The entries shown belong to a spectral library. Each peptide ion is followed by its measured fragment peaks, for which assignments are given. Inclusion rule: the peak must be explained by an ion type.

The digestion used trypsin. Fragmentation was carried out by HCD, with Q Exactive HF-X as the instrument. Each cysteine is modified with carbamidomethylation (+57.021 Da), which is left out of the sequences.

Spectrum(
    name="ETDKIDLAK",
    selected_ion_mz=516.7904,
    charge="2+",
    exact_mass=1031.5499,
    peak_mz=[102.057,129.104,130.088,147.115,157.136,185.131,200.142,201.126,203.105,213.090,218.153,229.121,231.100,244.132,328.118,331.238,335.715,342.207,344.228,401.742,413.245,443.261,446.267,452.267,456.214,472.248,507.784,559.353,569.300,587.310,684.329,687.450,702.339,797.409,802.477,815.424,868.450,886.463,903.525],
    intensity=[5.7,67.8,40.3,63.6,8.6,6.1,6.0,5.1,11.0,8.0,29.6,3.5,4.4,9.7,2.7,29.3,3.8,3.2,8.6,9.3,3.0,3.1,20.8,17.6,5.9,3.3,100.0,24.2,12.3,3.4,24.2,10.2,10.0,8.4,18.8,3.9,5.4,4.3,3.7],
    ion=["a1","y1-H2O","y1-NH3","y1","internal-LA-CO","internal-LA","y2-H2O","y2-NH3","a2","b2-H2O","y2","internal-ID","b2","internal-DK","b3-H2O","y3","y6-NH3²⁺","internal-IDL","y6²⁺","y7²⁺","internal-IDLA","y8-H2O²⁺","y4","y8²⁺","b4-H2O","internal-DKID","parent-H2O²⁺","y5","b5-H2O","b5","b6-H2O","y6","b6","b7-H2O","y7","b7","b8-H2O","b8","y8"]
)
Confidence: secure, 99%